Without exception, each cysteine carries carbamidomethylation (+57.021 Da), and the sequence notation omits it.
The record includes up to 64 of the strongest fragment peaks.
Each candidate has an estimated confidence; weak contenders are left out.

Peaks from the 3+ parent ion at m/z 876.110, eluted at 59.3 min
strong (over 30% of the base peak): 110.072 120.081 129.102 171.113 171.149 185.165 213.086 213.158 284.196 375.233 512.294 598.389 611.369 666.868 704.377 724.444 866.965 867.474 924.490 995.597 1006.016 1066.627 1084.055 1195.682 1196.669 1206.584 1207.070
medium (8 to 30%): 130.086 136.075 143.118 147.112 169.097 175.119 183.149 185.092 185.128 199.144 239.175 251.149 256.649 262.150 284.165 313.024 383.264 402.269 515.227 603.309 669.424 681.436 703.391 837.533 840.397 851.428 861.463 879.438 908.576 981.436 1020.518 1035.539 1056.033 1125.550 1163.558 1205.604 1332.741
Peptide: [+42.0106]-LSGCGVYDGTEIHEASAILVHLSR (prob. 90%)
PTMs: acetylation on the N-terminus; Theoretical neutral mass: 2625.2857 Da; Explained intensity: 52%; From protein: Glutamine amidotransferase-like class 1 domain-containing protein 3, mitochondrial (GATD3, P0DPI2); Residues: 49-72; Protein's organism: Homo sapiens; Measured neutral mass: 2625.308 Da
Fragment assignments:
| m/z | ion |
|---|---|
| 512.294 | y4 |
| 1006.016 | y18 2+ |
| 724.444 | y6 |
| 110.072 | H immonium |
| 185.165 | internal LV-CO |
| 867.474 | y16 2+ M+1 |
| 611.369 | y5 |
| 924.490 | y17 2+ |
| 1195.682 | y11 |
| 1066.627 | y10 |
| 375.233 | y3 |
| 1084.055 | y20 2+ |
| 995.597 | y9 |
| 666.868 | y12 2+ |
| 213.158 | internal LV |
| 866.965 | y16 2+ |
| 1332.741 | y12 |
| 136.075 | Y immonium |
| 262.150 | y2 |
| 837.533 | y7 |
| 908.576 | y8 |
| 256.649 | y4 2+ |
| 251.149 | internal IH |
| 185.128 | internal AI |
| 175.119 | y1 |

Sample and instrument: The material is from Homo sapiens. The data were collected using HCD fragmentation.